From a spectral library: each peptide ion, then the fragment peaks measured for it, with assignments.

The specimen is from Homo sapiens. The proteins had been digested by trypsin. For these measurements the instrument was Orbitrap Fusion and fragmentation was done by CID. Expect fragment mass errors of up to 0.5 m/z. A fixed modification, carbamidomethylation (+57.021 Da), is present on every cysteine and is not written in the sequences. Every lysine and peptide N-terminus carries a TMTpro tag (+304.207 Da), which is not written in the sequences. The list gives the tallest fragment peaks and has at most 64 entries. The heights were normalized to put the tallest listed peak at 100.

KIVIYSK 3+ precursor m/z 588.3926
369.2 / 8,
411.8 / 5,
425.7 / 16,
426.4 / 5,
451.3 / 9 y1,
475.4 / 34 b3++,
490.3 / 5,
497.1 / 5,
518.2 / 7,
531.8 / 19 b4++,
532.5 / 14,
538.5 / 10 y2,
539.3 / 5,
544.5 / 5,
547.2 / 8,
548.5 / 5,
549.6 / 6,
553.0 / 6,
553.8 / 7,
558.9 / 7,
562.3 / 9,
564.6 / 6,
565.7 / 11,
566.6 / 7,
567.3 / 11,
568.2 / 9,
570.5 / 30,
571.4 / 8,
572.5 / 13,
574.1 / 6,
575.6 / 13,
576.6 / 8,
577.4 / 10,
578.2 / 6,
579.5 / 18,
582.0 / 15,
582.8 / 8,
609.4 / 9,
613.5 / 13 b5++,
614.3 / 6,
629.6 / 6,
657.0 / 5 b6++,
658.0 / 8,
660.4 / 5,
674.0 / 7,
685.6 / 5,
695.6 / 7,
696.5 / 10,
701.5 / 15 y3,
702.5 / 8 y3 13C,
730.4 / 5,
731.3 / 9,
732.1 / 23,
754.0 / 5,
767.3 / 11,
768.0 / 7,
801.9 / 9,
802.8 / 58,
803.8 / 75,
804.8 / 100,
805.6 / 20,
814.5 / 13 y4,
817.8 / 5,
913.7 / 5 y5
Match probability: 98%

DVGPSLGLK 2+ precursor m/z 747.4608
418.3 / 17,
420.2 / 99 b1,
451.4 / 72 y1,
486.3 / 59,
491.4 / 11 a2,
519.3 / 51 b2,
564.5 / 12 y2,
565.4 / 14,
576.3 / 29 b3,
577.3 / 14 b3 13C,
621.5 / 68 y3,
638.7 / 11,
681.1 / 16,
687.2 / 15,
691.3 / 17,
695.5 / 13,
715.0 / 11,
716.1 / 13,
718.7 / 12,
723.5 / 14,
725.8 / 13,
726.6 / 11,
729.5 / 35,
730.8 / 22,
732.1 / 19,
734.5 / 19 y4,
736.0 / 18,
738.2 / 92 precursor-H2O++,
738.9 / 62,
739.9 / 17,
821.8 / 12,
844.6 / 16,
845.7 / 18,
855.5 / 16 b6-H2O,
873.5 / 33 b6,
874.6 / 15 b6 13C,
895.3 / 13,
918.6 / 33 y6,
919.6 / 18 y6 13C,
930.5 / 17 b7,
944.4 / 12,
975.7 / 82 y7,
976.6 / 37 y7 13C,
1009.5 / 67,
1042.0 / 16,
1043.0 / 18,
1043.6 / 43 b8,
1044.7 / 19 b8 13C,
1074.7 / 81 y8,
1075.7 / 29 y8 13C,
1076.5 / 24,
1077.6 / 18,
1189.7 / 17,
1262.8 / 12,
1264.8 / 24,
1265.8 / 12,
1333.8 / 31,
1334.8 / 91,
1335.8 / 69,
1336.8 / 43,
1337.8 / 96,
1338.8 / 88,
1339.8 / 100,
1340.8 / 49
Match probability: 99%